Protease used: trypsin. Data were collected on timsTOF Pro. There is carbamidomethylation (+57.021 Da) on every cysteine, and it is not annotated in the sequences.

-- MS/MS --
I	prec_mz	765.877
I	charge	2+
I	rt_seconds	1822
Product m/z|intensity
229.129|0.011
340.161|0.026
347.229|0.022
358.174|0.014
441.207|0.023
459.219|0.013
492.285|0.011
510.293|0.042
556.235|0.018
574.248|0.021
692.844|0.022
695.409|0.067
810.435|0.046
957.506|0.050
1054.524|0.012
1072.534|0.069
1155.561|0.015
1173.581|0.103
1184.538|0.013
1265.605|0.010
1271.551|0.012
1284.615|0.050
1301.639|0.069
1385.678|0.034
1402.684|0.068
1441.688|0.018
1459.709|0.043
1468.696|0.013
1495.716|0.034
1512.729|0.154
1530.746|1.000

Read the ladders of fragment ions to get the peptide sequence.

With m/z 765.877 and charge 2+, the precursor has a neutral mass of 1529.739 Da.

y series, read from the C-terminus, beginning at water plus a proton (19.018):
y? 347.229: +328.211 = a gap, left open
y? 510.293: +163.064 = Y
y? 695.409: +185.116 = possibly G + K
y? 810.435: +115.026 = D
y? 957.506: +147.071 = F
y? 1072.534: +115.028 = D
y? 1173.581: +101.047 = T
y? 1301.639: +128.058 = Q
y? 1402.684: +101.045 = T
y? 1459.709: +57.025 = G
MH+ - last y ion: 71.04 = A

Reading from the N-terminal end, the b series starts at a proton (1.007):
b? 358.174: +357.167 = a gap, left open
b? 459.219: +101.045 = T
b? 574.248: +115.029 = D
b? 1271.551: +697.303 = a gap, left open
Remainder from the last b ion to MH+ minus water: 241.19 = possibly K + L/I

The complement of y 347.229 lies 87.03 from b 1271.551: S

These steps get as far as AGTQTDFD{185.116}YS{241.19}, leaving the gaps open.

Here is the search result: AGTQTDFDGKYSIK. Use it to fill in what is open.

185.116: GK, 185.116 by calculation
241.19: IK, 241.179 by calculation
Calculated mass 1529.736 Da; observed 1529.739 Da.

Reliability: firm
Assignments: 347.229 (y(3)); 510.293 (y(4)); 695.409 (y(6)); 810.435 (y(7)); 957.506 (y(8)); 1072.534 (y(9)); 1173.581 (y(10)); 1301.639 (y(11)); 1402.684 (y(12)); 1459.709 (y(13)); 358.174 (b(4)); 459.219 (b(5)); 574.248 (b(6)); 1271.551 (b(12)); 492.285 (y(4)-H2O); 1054.524 (y(9)-H2O); 1155.561 (y(10)-H2O); 1284.615 (y(11)-NH3); 692.844 (y(12)-H2O++); 1441.688 (y(13)-H2O); 340.161 (b(4)-H2O); 441.207 (b(5)-H2O); 556.235 (b(6)-H2O); 1530.746 (prec)